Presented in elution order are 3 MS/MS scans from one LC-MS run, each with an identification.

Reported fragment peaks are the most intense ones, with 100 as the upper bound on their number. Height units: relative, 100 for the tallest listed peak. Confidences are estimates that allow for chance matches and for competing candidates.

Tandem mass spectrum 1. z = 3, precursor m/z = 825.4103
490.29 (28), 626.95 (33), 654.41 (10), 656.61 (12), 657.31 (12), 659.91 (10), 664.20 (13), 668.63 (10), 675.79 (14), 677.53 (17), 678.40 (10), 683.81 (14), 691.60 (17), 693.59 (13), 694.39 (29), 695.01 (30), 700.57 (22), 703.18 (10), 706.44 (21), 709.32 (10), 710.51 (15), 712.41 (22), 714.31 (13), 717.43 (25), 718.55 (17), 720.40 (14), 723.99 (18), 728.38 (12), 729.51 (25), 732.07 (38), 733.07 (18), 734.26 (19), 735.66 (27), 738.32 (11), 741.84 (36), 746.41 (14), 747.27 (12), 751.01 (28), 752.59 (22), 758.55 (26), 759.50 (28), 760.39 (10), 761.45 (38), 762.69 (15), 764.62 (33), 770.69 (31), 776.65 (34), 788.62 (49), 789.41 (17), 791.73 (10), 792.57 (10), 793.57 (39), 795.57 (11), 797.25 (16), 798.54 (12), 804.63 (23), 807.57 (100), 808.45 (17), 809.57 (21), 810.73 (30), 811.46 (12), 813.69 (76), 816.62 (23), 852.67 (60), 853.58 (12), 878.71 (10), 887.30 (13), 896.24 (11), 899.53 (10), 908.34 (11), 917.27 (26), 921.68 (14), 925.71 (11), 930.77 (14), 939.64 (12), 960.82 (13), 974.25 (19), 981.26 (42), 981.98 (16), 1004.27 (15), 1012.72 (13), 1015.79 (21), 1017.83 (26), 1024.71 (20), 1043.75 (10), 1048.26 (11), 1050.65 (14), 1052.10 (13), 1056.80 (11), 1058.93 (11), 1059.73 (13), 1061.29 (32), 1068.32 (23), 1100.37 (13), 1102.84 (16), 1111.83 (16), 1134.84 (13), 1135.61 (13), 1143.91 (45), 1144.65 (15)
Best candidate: TSSSSSSSRQTRPILKEQSSSSF
Confidence in the match: 0.98
Runners-up: -
Annotation: y8 = 899.53, y14^2 = 804.63, y19^2 = 1056.80, y21^2 = 1143.91, b12^2 = 626.95, b14^2 = 732.07, b15^2 = 788.62, b16^2 = 852.67, b18^2 = 981.26, b19^2 = 1024.71, b20^2 = 1068.32, b21^2 = 1111.83, b22^3 = 770.69

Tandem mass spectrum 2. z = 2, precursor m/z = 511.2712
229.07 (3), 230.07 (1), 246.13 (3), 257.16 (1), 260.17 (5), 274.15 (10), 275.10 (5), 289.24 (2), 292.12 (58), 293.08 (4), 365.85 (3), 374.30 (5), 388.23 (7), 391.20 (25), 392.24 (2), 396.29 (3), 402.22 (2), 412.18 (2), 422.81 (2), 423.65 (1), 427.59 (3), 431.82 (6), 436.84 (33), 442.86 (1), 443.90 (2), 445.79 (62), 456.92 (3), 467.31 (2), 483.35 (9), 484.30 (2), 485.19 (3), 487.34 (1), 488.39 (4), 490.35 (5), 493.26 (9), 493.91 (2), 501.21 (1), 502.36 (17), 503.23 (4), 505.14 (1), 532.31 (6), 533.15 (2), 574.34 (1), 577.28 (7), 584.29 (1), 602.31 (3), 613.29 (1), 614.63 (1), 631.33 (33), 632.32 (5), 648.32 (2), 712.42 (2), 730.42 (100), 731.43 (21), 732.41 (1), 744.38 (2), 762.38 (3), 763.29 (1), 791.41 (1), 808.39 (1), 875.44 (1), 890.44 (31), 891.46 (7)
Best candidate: KSGTASVVC(+57.02)L
Confidence in the match: 0.98
Runners-up: -
Annotation: y2 = 292.12, y3 = 391.20, y4 = 490.35, y5 = 577.28, y6 = 648.32, b4 = 374.30, b6 = 532.31, b7 = 631.33, b8 = 730.42, b9 = 890.44, b9^2 = 445.79, y2-H2O = 274.15, precursor-H2O^2 = 502.36, y3 isotope = 392.24, b6 isotope = 533.15, b7 isotope = 632.32, b9 isotope = 891.46

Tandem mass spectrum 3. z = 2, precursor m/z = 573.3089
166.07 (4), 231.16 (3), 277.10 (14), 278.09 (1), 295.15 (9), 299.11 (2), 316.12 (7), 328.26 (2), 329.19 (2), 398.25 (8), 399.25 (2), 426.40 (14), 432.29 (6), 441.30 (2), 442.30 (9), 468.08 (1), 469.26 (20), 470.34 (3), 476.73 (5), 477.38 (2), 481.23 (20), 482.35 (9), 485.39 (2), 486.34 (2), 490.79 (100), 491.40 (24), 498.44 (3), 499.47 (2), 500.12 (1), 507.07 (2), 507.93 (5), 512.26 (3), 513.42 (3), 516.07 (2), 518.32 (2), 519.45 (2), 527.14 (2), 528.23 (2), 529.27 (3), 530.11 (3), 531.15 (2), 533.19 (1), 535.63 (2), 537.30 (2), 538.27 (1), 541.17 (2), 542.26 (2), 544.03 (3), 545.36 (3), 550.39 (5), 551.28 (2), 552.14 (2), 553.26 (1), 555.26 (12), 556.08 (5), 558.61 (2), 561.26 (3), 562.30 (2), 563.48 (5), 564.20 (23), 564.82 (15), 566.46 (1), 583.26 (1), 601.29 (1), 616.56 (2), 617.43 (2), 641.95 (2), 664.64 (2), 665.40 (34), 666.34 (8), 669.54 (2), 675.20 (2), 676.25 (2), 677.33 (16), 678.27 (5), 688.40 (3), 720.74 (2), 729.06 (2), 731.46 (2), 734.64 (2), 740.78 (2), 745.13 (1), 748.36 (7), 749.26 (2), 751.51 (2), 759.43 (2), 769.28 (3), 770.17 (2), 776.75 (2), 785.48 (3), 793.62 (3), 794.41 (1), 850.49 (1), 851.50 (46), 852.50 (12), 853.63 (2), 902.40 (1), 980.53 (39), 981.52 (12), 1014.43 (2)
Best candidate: RLQAPVWEF
Confidence in the match: 0.95
Runners-up: -
Annotation: y1 = 166.07, y2 = 295.15, y3 = 481.23, y5 = 677.33, y6 = 748.36, b3 = 398.25, b4 = 469.26, b6 = 665.40, b7 = 851.50, b7^2 = 426.40, b8 = 980.53, b8^2 = 490.79, y2-H2O = 277.10, a4 = 441.30, precursor-H2O^2 = 564.20, b3 isotope = 399.25, b4 isotope = 470.34, b6 isotope = 666.34, y5 isotope = 678.27, y6 isotope = 749.26, b7 isotope = 852.50, b8 isotope = 981.52

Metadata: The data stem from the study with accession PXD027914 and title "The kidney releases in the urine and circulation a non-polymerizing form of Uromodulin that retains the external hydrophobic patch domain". This sample is of Homo sapiens origin. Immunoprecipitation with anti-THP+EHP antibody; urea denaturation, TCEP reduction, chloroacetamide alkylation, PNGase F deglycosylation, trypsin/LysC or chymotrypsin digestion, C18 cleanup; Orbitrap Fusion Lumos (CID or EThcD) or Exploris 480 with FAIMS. Conditions of this sample: method: Orbitrap Fusion Lumos, chymotrypsin digest, CID. Digest: chymotrypsin. The spectra were recorded with CID fragmentation. Expect fragment mass errors of up to 0.5 m/z.